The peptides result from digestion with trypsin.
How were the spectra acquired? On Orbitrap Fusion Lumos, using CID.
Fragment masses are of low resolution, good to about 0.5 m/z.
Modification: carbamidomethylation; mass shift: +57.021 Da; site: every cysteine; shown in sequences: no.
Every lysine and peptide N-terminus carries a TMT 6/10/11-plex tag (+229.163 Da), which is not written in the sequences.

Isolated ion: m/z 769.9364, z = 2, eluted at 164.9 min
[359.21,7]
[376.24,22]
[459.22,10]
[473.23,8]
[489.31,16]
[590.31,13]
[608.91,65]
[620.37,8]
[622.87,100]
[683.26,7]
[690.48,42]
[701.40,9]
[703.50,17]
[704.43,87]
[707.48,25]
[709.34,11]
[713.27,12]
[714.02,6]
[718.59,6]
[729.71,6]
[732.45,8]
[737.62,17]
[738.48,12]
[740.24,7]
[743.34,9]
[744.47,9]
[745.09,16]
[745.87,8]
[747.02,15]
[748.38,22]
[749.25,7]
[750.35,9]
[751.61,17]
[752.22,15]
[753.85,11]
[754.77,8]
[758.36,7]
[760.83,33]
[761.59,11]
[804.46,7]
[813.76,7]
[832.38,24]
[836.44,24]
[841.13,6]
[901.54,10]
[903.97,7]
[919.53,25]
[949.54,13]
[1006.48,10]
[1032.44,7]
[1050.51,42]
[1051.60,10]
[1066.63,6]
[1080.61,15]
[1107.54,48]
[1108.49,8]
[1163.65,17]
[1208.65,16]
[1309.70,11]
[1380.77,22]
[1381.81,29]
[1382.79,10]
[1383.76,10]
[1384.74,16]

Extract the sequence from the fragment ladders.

Precursor m/z 769.9364, charge 2+, neutral mass 1537.858 Da.

The y series is read from the C-terminus and starts from water plus a proton (19.018):
y1 376.24: +357.22 = K(+229.16)
y2 489.31: +113.07 = L/I
y3 620.37: +131.06 = M
y4 707.48: +87.11 = S
y5 836.44: +128.96 = E
y6 949.54: +113.10 = L/I
y7 1080.61: +131.07 = M
y8 1208.65: +128.04 = Q
Gap between the last y ion and the whole peptide (MH+): 330.22 = T with the terminal +229.16

b series from the N-terminal end, starting value H+ (1.007):
b2 459.22: +458.21 = a gap consistent with D + N, or Q + T, after taking off the terminal +229.16
b3 590.31: +131.09 = M
b4 703.50: +113.19 = L/I
b5 832.38: +128.88 = E
b6 919.53: +87.15 = S
b7 1050.51: +130.98 = M
b8 1163.65: +113.14 = L/I
Remaining mass between the last b ion and MH+ - H2O: 357.20 = K(+229.16)

Matched to TQMLESMIK, 1537.861 Da calc. The masses do not tell L from I, so that choice is not read from the ladders.

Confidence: almost certain
Marked peaks:
b7	1050.51
precursor-H2O++	760.83
y4	707.48
b6	919.53
b5	832.38
y5	836.44
y1	376.24
b8	1163.65
b4	703.50
y8	1208.65
y2	489.31
y7	1080.61
b3	590.31
y6	949.54
b6-H2O	901.54
b7 isotope	1051.60
b2	459.22
y3	620.37
y1-NH3	359.21
b7-H2O	1032.44
a5	804.46